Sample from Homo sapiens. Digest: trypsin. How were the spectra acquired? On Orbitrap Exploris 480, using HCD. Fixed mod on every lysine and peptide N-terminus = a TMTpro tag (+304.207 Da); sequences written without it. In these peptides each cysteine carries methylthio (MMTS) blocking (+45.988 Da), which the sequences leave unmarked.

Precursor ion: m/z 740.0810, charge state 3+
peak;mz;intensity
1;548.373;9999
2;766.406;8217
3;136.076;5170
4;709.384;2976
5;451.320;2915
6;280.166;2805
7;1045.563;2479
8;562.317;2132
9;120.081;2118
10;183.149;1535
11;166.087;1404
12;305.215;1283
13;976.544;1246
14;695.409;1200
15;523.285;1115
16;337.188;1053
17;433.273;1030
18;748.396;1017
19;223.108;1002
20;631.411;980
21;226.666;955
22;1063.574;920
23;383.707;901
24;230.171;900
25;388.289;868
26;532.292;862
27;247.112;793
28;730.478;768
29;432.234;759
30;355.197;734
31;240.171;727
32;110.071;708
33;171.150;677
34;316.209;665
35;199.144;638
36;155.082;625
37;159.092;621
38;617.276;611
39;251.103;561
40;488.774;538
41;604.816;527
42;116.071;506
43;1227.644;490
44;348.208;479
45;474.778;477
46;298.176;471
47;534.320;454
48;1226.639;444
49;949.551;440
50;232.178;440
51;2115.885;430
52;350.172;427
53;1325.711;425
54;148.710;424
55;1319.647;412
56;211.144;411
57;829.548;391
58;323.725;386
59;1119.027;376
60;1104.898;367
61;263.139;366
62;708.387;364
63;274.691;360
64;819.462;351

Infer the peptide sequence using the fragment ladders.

Neutral precursor mass: 2217.221 Da, from m/z 740.0810 at charge 3+.

y series, read from the C-terminus, starting from water plus a proton (19.018):
y1 451.320: +432.302 = K(+304.21)
y2 548.373: +97.053 = P
y3 695.409: +147.036 = M(+15.99)
Mass difference, last y ion to MH+: 1522.82 = residues left unassigned

b series read N-terminus first; origin at a proton (1.007):
b1 433.273: +432.266 = Q with the terminal +304.21
b2 562.317: +129.044 = E
b3 709.384: +147.067 = F
b4 766.406: +57.022 = G
b6 976.544: +210.138 = possibly L/I + P (order not shown)
b7 1063.574: +87.030 = S
b8 1226.639: +163.065 = Y
b9 1325.711: +99.072 = V

b 1325.711 plus y 695.409 differs from the neutral mass plus two protons by 198.12 = possibly P + T (order not shown)

These singly charged ions give only part of the sequence: QEFG<gap 210.138>SYV<gap 198.12>M(ox)PK.

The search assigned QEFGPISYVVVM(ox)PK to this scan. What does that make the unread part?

PI weighs 210.137, for the gap of 210.138.
VV weighs 198.137, for the gap of 198.12.
Whole peptide: calculated 2217.236 Da, measured 2217.221.

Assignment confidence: very high
Assigned peaks:
- y2, 548.373
- b4, 766.406
- immonium Y, 136.076
- b3, 709.384
- y1, 451.320
- internal PIS-H2O, 280.166
- b7-H2O, 1045.563
- b2, 562.317
- immonium F, 120.081
- internal PI-CO, 183.149
- cleaved tag, 305.215
- b6, 976.544
- y3, 695.409
- b1, 433.273
- b4-H2O, 748.396
- internal SY-CO, 223.108
- y3-CH4SO, 631.411
- b7, 1063.574
- internal VM(ox), 247.112
- y4-CH4SO, 730.478
- internal GPIS, 355.197
- internal VV-CO, 171.150
- y3-CH4SO^2+, 316.209
- internal VV, 199.144
- internal GP, 155.082
- internal SY, 251.103
- b8 isotope, 1227.644
- y3^2+, 348.208
- internal PIS, 298.176
- a2, 534.320
- b8, 1226.639
- internal SYV, 350.172
- b9, 1325.711
- internal PI, 211.144
- y5-CH4SO, 829.548
- internal YV, 263.139
- y2^2+, 274.691